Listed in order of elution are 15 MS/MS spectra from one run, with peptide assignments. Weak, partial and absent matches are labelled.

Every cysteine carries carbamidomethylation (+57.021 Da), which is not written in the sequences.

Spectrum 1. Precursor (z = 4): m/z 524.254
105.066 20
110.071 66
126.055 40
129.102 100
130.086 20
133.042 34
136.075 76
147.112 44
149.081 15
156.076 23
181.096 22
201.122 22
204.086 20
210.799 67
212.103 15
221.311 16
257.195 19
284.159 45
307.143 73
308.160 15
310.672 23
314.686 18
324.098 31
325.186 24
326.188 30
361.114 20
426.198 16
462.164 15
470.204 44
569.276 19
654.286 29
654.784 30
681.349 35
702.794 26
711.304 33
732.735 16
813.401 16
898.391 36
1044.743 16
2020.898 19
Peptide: KKLDSTNANSHEGE[Methyl]VYCK
Confidence: 0.20
Competing matches: KKLDSTNANSHE[Methyl]GEVYCK [0.20]
Peak annotations (top candidate): b2(2+) = 129.102, imm(Y) = 136.075, y2 = 307.143, imm(H) = 110.071, y3 = 470.204, y1 = 147.112, y7 = 898.391, imm(C(cam)) = 133.042, y12(2+) = 711.304, YC internal = 324.098, y11(2+) 13C = 654.784, y11(2+) = 654.286, y12-NH3(2+) = 702.794, y1-NH3 = 130.086, b2 = 257.195, y4 = 569.276

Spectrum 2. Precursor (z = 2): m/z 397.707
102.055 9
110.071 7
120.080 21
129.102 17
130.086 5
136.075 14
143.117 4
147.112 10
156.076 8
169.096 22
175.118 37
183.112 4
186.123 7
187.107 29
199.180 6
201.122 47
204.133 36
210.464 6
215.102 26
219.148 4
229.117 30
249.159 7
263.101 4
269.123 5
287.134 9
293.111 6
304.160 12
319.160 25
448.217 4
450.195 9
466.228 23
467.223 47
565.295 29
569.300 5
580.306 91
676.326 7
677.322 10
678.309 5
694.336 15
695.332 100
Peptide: VEVFDGK as its M+1 isotope
Confidence: 0.90
Calculated monoisotopic mass: 792.4018 Da
Peak annotations: a2 = 201.122, y2 = 204.133, b2 = 229.117, y2-NH3 = 187.107, y5 = 565.295, y3 = 319.160, y4 = 466.228, imm(F) = 120.080, y1-H2O = 129.102, y6 = 694.336, y1 = 147.112, imm(E) = 102.055, y6-H2O = 676.326, y2-H2O = 186.123, y1-NH3 = 130.086, y4-H2O = 448.217

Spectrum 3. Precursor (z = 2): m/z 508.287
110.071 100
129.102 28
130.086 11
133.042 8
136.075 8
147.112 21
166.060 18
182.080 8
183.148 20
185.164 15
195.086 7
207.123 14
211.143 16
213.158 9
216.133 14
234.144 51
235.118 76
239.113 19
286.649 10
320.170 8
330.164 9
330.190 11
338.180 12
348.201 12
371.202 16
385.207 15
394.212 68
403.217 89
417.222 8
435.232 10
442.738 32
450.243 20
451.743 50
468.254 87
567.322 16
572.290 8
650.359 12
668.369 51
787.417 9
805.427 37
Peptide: LPHTVPHSK
Confidence: 0.99
Calculated monoisotopic mass: 1014.5611 Da
Termini: one end was not made by the enzyme
Peak annotations: imm(H) = 110.071, y7(2+) = 403.217, y4 = 468.254, PH internal = 235.118, y7-H2O(2+) = 394.212, y6 = 668.369, y2 = 234.144, y8(2+) = 451.743, y7 = 805.427, y8-H2O(2+) = 442.738, y1-H2O = 129.102, y1 = 147.112, a2 = 183.148, y4-H2O = 450.243, HT internal = 239.113, b2 = 211.143, y3 = 371.202, y5 = 567.322, y2-H2O = 216.133, PH-CO internal = 207.123, y6-H2O = 650.359, HTV internal = 338.180, b3 = 348.201, b3-H2O = 330.190, y1-NH3 = 130.086, b8(2+) = 435.232, y7-H2O = 787.417, HTV-H2O internal = 320.170

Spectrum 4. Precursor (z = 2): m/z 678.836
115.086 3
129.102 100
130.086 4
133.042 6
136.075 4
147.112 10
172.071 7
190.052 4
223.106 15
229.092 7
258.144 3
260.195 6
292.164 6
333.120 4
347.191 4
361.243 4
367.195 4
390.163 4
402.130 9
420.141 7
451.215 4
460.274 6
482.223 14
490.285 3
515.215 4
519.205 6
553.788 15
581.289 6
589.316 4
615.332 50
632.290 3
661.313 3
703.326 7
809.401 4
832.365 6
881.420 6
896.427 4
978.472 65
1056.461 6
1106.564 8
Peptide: SYKPYEELAEK
Confidence: 0.99
Calculated monoisotopic mass: 1355.6609 Da
Termini: one end was not made by the enzyme
Peak annotations: y1-H2O = 129.102, y8 = 978.472, a2 = 223.106, y9(2+) = 553.788, y1 = 147.112, y9 = 1106.564, PYEELA internal = 703.326, PYEE internal = 519.205, y4 = 460.274, y7 = 881.420, y5 = 589.316, imm(Y) = 136.075, y1-NH3 = 130.086, PYE internal = 390.163, y3 = 347.191, PYEEL internal = 632.290, y2-H2O = 258.144

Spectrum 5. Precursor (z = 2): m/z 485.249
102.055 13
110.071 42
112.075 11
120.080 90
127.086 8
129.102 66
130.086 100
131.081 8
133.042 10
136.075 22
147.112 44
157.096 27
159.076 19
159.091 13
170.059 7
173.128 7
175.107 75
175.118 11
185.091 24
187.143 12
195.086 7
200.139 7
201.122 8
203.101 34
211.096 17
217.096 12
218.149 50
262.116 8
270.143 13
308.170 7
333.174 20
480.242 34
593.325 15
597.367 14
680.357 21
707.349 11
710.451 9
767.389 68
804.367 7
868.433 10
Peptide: TTSSIFDAK
Confidence: 0.99
Calculated monoisotopic mass: 968.4815 Da
Termini: one end was not made by the enzyme
Peak annotations: y1-NH3 = 130.086, imm(F) = 120.080, a2 = 175.107, y7 = 767.389, y1-H2O = 129.102, y2 = 218.149, y1 = 147.112, y4 = 480.242, b2 = 203.101, b2-H2O = 185.091, y6 = 680.357, y3 = 333.174, y5 = 593.325, y8 = 868.433, y2-NH3 = 201.122, y2-H2O = 200.139

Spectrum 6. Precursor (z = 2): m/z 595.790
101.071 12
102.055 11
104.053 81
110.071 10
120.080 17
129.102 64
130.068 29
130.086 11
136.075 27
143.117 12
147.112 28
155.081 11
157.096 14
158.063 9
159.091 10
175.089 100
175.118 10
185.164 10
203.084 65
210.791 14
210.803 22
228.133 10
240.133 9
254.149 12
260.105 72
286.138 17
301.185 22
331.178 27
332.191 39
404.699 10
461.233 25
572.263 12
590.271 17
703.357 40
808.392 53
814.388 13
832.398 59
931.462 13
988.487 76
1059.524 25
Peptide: none found

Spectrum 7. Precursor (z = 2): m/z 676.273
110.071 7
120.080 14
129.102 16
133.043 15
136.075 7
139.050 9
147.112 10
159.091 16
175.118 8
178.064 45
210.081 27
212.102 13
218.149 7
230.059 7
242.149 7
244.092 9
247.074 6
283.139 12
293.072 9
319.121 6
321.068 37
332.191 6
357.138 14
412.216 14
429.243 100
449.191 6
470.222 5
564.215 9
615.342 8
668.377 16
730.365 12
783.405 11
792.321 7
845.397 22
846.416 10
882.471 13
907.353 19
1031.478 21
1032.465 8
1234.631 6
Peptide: CCWDDSVPNAK
Confidence: 0.99
Calculated monoisotopic mass: 1350.5333 Da
Termini: one end was not made by the enzyme
Peak annotations: y4 = 429.243, b2 = 321.068, y8 = 845.397, y9 = 1031.478, imm(W) = 159.091, y1-H2O = 129.102, a1 = 133.043, y4-NH3 = 412.216, PN internal = 212.102, PNA internal = 283.139, y7 = 730.365, y1 = 147.112, a2 = 293.072, y6 = 615.342, y2 = 218.149, y3 = 332.191

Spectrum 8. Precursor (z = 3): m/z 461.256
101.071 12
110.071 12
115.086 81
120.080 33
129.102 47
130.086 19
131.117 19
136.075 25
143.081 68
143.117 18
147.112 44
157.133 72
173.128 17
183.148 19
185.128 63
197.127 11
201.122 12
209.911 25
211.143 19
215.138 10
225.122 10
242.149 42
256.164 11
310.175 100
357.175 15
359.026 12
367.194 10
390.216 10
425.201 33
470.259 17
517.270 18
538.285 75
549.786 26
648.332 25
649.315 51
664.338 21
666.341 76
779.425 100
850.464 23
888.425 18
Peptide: ALVPISHFGGGQAK
Confidence: 0.90
Calculated monoisotopic mass: 1380.7514 Da
Termini: one end was not made by the enzyme
Peak annotations: a2 = 157.133, b2 = 185.128, y1-H2O = 129.102, y1 = 147.112, imm(F) = 120.080, y11(2+) = 549.786, y7 = 664.338, y1-NH3 = 130.086, y6 = 517.270, y9 = 888.425, y2-NH3 = 201.122, imm(Q) = 101.071, imm(H) = 110.071

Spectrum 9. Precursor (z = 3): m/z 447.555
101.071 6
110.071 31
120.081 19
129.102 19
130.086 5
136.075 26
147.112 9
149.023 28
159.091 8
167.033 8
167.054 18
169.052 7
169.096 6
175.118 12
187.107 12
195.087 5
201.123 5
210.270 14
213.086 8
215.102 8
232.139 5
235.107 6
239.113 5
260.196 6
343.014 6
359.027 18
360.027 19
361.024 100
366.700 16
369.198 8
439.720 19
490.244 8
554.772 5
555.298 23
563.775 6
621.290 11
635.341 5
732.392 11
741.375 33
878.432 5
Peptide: VDFTHWSVHGR
Confidence: 0.99
Calculated monoisotopic mass: 1339.6422 Da
Termini: one end was not made by the enzyme
Peak annotations: y6 = 741.375, imm(H) = 110.071, y5 = 555.298, y7(2+) = 439.720, imm(F) = 120.081, a2 = 187.107, y1 = 175.118, y10(2+) = 621.290, y3 = 369.198, imm(W) = 159.091, y8(2+) = 490.244, b2 = 215.102, y9(2+) = 563.775, y2 = 232.139, y9-H2O(2+) = 554.772, y7 = 878.432

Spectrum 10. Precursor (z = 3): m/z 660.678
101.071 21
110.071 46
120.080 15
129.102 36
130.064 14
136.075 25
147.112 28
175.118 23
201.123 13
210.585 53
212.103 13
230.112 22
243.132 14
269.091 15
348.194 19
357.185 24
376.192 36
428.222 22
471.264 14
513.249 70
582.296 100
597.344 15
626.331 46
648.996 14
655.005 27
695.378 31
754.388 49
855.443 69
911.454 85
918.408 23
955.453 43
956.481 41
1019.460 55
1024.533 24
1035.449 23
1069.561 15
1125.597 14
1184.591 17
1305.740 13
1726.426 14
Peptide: RAEPQITDLTTQLHNSR
Confidence: 0.99
Calculated monoisotopic mass: 1979.0185 Da
Termini: one end was not made by the enzyme
Peak annotations: b5 = 582.296, b8 = 911.454, y4 = 513.249, y7 = 855.443, y6 = 754.388, y5 = 626.331, imm(H) = 110.071, y8 = 956.481, y3 = 376.192, b6 = 695.378, prec-NH3(3+) = 655.005, b9 = 1024.533, b3 = 357.185, y1 = 175.118, y7(2+) = 428.222, TQ internal = 230.112, imm(Q) = 101.071, b6(2+) = 348.194, y10 = 1184.591, y9 = 1069.561, TQ-H2O internal = 212.103

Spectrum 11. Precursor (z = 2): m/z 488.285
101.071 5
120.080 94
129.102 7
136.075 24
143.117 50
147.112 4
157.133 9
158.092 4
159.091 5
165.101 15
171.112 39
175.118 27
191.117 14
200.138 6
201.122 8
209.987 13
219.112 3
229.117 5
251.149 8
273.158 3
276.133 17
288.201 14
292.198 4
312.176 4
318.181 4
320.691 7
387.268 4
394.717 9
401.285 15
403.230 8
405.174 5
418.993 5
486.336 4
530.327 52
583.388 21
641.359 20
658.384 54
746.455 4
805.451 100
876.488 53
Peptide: VAFQELIR
Confidence: 0.99
Calculated monoisotopic mass: 974.5549 Da
Termini: one end was not made by the enzyme
Peak annotations: y6 = 805.451, imm(F) = 120.080, y5 = 658.384, y7 = 876.488, y4 = 530.327, a2 = 143.117, b2 = 171.112, y1 = 175.118, y5-NH3 = 641.359, FQ internal = 276.133, y3 = 401.285, AF-CO internal = 191.117, y2 = 288.201, y6-NH3(2+) = 394.717, y6(2+) = 403.230, y5-H2O(2+) = 320.691, imm(Q) = 101.071, FQE internal = 405.174, y1-NH3 = 158.092, b3 = 318.181, AF internal = 219.112

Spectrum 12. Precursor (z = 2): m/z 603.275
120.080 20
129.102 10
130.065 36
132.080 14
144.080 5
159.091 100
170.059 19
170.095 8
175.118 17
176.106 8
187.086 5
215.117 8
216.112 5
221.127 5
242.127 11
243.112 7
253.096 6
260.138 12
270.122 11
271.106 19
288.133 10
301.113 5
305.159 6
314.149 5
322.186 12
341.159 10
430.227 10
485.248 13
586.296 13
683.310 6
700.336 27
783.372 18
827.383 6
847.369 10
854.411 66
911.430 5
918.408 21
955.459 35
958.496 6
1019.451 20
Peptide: WTAM[Oxidation]NTYFR
Confidence: 0.99
Calculated monoisotopic mass: 1204.5335 Da
Termini: one end was not made by the enzyme
Peak annotations: imm(W) = 159.091, y7-CH4SO = 854.411, y8-CH4SO = 955.459, y5 = 700.336, y7 = 918.408, y8 = 1019.451, imm(F) = 120.080, y6-CH4SO = 783.372, y1 = 175.118, y3 = 485.248, y4 = 586.296, a2 = 260.138, y2 = 322.186, b2-H2O = 270.122, y6 = 847.369, b2 = 288.133, b3-H2O = 341.159, y2-NH3 = 305.159, y5-NH3 = 683.310

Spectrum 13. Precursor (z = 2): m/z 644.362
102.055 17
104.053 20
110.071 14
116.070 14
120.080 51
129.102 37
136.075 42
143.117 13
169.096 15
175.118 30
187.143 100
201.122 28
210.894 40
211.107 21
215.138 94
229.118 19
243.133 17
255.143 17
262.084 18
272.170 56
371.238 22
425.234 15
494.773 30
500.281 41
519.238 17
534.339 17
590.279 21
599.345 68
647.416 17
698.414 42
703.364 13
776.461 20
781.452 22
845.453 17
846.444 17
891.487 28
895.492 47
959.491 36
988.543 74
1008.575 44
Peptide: TLLNM[Oxidation]VVEVPR as its M+1 isotope
Confidence: 0.99
Calculated monoisotopic mass: 1285.7064 Da
Peak annotations: a2 = 187.143, b2 = 215.138, y5 = 599.345, y2 = 272.170, y8-CH4SO = 895.492, y9-CH4SO = 1008.575, y6 = 698.414, y4 = 500.281, y8 = 959.491, y1 = 175.118, VE-CO internal = 201.122, y3 = 371.238, y7-CH4SO = 781.452, VE-H2O internal = 211.107, imm(M) = 104.053, VE internal = 229.118, NM[Oxidation] internal = 262.084, y7 = 845.453, imm(E) = 102.055, y2-NH3 = 255.143, b4-NH3 = 425.234

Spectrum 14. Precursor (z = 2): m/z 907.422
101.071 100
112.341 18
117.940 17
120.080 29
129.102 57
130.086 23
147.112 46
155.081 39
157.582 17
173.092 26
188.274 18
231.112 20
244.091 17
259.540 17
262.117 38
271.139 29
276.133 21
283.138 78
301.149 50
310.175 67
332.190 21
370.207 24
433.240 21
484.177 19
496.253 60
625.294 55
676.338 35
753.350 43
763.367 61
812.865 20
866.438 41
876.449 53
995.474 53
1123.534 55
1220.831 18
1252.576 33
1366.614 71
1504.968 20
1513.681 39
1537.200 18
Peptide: ATQFNEQELQEWYK
Confidence: 0.99
Calculated monoisotopic mass: 1812.8319 Da
Termini: one end was not made by the enzyme
Peak annotations: imm(Q) = 101.071, b3-H2O = 283.138, y10 = 1366.614, y2 = 310.175, y3 = 496.253, y1-H2O = 129.102, y4 = 625.294, y8 = 1123.534, y7 = 995.474, b3 = 301.149, y1 = 147.112, y5 = 753.350, y6 = 866.438, b2-H2O = 155.081, y11 = 1513.681, FN internal = 262.117, y9 = 1252.576, imm(F) = 120.080, b2 = 173.092, y1-NH3 = 130.086, QF internal = 276.133, y12-NH3(2+) = 812.865, NE internal = 244.091

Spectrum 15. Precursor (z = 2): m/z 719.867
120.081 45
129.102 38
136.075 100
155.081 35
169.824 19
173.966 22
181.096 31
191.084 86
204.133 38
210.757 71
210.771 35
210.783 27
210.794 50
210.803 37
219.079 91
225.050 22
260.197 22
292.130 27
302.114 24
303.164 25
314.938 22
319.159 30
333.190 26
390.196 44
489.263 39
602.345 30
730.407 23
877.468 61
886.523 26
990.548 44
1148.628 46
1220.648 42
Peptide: MANELFQLVADGK as its M+3 isotope
Confidence: 0.70
Competing matches: MAN[Deamidated]ELFQLVADGK as its M+2 isotope [0.20]
Peak annotations (top candidate): y8 = 877.468, imm(F) = 120.081, y9 = 990.548, y4 = 390.196, y5 = 489.263, y1-H2O = 129.102, y2 = 204.133, y6 = 602.345, y3 = 319.159, y7 = 730.407

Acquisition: The material is from Actinia fragacea. Sample details: extract: SDT buffer protein extract, trypsin digest. The protease here was trypsin. Mass spectrometer: Q Exactive HF.